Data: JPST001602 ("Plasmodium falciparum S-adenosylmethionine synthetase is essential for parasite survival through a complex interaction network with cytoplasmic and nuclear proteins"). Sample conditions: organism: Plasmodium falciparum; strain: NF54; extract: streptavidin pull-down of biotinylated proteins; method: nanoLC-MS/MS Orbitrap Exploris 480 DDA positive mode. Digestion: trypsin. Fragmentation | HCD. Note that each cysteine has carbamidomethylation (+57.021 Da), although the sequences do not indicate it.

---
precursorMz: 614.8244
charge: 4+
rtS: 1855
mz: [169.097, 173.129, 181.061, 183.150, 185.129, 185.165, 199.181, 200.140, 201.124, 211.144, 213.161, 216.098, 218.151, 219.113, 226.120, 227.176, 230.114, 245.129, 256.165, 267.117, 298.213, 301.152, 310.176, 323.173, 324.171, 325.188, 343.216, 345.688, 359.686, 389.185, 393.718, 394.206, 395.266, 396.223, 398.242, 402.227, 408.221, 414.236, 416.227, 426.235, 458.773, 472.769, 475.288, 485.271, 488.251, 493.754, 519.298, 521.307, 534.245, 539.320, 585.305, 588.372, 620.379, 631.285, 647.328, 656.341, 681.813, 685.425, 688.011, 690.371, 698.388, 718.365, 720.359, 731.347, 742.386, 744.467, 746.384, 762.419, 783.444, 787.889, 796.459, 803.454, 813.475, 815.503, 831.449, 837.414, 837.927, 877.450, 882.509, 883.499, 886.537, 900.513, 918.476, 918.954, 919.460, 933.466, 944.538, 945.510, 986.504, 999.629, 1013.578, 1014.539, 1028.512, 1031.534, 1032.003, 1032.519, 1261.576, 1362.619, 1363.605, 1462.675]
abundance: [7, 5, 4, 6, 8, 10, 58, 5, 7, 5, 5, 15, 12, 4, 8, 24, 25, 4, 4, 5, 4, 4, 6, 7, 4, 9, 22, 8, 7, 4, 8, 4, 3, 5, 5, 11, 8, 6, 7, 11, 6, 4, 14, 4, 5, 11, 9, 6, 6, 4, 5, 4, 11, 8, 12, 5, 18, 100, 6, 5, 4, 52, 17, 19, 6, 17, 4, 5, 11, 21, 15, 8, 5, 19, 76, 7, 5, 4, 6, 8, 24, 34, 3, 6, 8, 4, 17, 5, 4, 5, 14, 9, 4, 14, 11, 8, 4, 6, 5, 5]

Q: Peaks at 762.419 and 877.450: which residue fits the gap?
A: The gap equals 115.031 and corresponds to aspartate (D), which has a residue mass of 115.027.

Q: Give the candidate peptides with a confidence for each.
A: LIAPPQYVIVTSCHDKDLGMAK (near certain, 99%)

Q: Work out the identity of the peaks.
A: [(218.15, "y2+"), (519.30, "y5+"), (762.42, "y7+"), (877.45, "y8+"), (1261.58, "y11+"), (631.29, "y11++"), (1362.62, "y12+"), (681.81, "y12++"), (731.35, "y13++"), (787.89, "y14++"), (837.41, "y15++"), (918.95, "y16++"), (688.01, "y18+++"), (720.36, "y19+++"), (227.18, "b2+"), (298.21, "b3+"), (395.27, "b4+"), (620.38, "b6+"), (783.44, "b7+"), (882.51, "b8+"), (200.14, "y2-H2O+"), (201.12, "y2-NH3+"), (389.19, "y4-NH3+"), (199.18, "a2+"), (323.17, "int(PPQ)"), (394.21, "int(APPQ)"), (414.24, "int(KDLG)"), (488.25, "int(PQYV)"), (585.31, "int(PPQYV)"), (698.39, "int(PPQYVI)"), (919.46, "y16++ isotope")]
Probable co-eluting peptide: GGGPQHLAILSQPINTIK, charge 3, m/z 615.35; its peaks: y4+ 475.29, b6+ 534.25, y5+ 588.37, b7+ 647.33, y6+ 685.43, b8+ 718.37, b9+ 831.45, y8+ 900.51, b10+ 944.54